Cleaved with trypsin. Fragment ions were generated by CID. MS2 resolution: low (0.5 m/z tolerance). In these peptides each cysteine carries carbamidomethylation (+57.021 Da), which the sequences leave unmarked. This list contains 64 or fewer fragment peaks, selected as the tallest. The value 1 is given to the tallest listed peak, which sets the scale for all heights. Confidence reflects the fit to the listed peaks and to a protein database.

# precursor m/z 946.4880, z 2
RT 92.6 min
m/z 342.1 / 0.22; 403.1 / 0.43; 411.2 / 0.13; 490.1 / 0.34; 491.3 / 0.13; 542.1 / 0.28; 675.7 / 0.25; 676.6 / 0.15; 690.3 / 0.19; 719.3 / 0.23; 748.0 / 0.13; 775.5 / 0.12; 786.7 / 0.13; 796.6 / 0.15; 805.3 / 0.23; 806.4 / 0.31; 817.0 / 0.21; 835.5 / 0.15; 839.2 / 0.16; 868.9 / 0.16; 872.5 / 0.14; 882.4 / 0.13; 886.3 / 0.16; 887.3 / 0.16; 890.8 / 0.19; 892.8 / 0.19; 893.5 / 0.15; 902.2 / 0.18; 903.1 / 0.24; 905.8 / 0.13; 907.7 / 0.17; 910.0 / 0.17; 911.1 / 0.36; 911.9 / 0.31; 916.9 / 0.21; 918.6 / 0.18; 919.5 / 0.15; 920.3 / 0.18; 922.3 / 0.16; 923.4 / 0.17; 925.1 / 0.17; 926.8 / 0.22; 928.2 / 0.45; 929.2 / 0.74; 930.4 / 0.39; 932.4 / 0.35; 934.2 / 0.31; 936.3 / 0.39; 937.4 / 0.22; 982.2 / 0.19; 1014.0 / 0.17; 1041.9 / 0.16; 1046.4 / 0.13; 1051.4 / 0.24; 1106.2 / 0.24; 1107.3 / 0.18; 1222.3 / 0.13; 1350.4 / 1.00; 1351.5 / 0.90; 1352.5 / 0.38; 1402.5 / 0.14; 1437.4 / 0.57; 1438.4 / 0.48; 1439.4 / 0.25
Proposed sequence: LLDISPFGLMDSLSPMR
Est. probability: 0.99
Runners-up: none in contention
Molecular formula: C84H138N20O25S2
Precursor error: +1.6 ppm
Precursor neutral mass: 1890.961 Da
Order not fixed by the main ion series: L1-D3, P6-F7, G8-L9, S12-L13, P15-R17
Marked peaks: 342.1 [b3]; 403.1 [y3]; 490.1 [y4]; 491.3 [y4 13C]; 542.1 [b5]; 675.7 [y12++]; 690.3 [y6]; 719.3 [y13++]; 805.3 [y7]; 936.3 [y8]; 1106.2 [y10]; 1107.3 [y10 13C]; 1350.4 [y12]; 1351.5 [y12 13C]; 1402.5 [b13]; 1437.4 [y13]; 1438.4 [y13 13C]